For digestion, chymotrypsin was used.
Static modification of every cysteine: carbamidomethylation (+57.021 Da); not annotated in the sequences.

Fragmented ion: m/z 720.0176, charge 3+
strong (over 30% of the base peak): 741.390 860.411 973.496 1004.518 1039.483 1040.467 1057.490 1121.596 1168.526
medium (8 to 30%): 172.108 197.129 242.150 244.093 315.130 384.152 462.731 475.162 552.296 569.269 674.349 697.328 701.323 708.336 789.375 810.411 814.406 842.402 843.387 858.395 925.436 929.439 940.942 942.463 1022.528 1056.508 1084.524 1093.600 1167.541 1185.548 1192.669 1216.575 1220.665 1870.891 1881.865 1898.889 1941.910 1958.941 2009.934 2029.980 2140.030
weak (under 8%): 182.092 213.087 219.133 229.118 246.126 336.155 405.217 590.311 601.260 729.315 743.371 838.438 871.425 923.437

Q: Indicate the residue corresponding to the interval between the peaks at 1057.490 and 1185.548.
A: Taking the difference yields 128.058, in agreement with glutamine (Q), residue mass 128.059.

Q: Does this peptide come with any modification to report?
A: No.

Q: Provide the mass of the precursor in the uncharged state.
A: Using (m/z − 1.00728) × 3, the mass is 2157.031 Da.

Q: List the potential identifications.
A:
- QATERQLDDQIADREEQL (very high)

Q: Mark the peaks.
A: 860.411 y7, 1040.467 b9-NH3, 1057.490 b9, 1168.526 b10-NH3, 1039.483 b9-H2O, 973.496 y8, 244.093 internal DQ, 1167.541 b10-H2O, 843.387 y7-NH3, 1898.889 b16, 1870.891 a16, 789.375 y6, 1958.941 y16, 674.349 y5, 1084.524 y9-NH3, 810.411 b7-NH3, 1881.865 b16-NH3, 925.436 b8-NH3, 1185.548 b10, 462.731 b8-H2O 2+, 942.463 b8, 697.328 b6-NH3, 1941.910 y16-NH3, 1216.575 y10, 242.150 y2-H2O, 842.402 y7-H2O, 2029.980 y17, 172.108 a2, 940.942 b16-H2O 2+, 569.269 b5-NH3, 229.118 internal LD, 405.217 b7-H2O 2+, 182.092 b2-H2O

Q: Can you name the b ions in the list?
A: b8, b9, b10 and b16.

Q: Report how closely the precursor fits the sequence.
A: Error in ppm: +0.5 (calculated m/z 720.0172).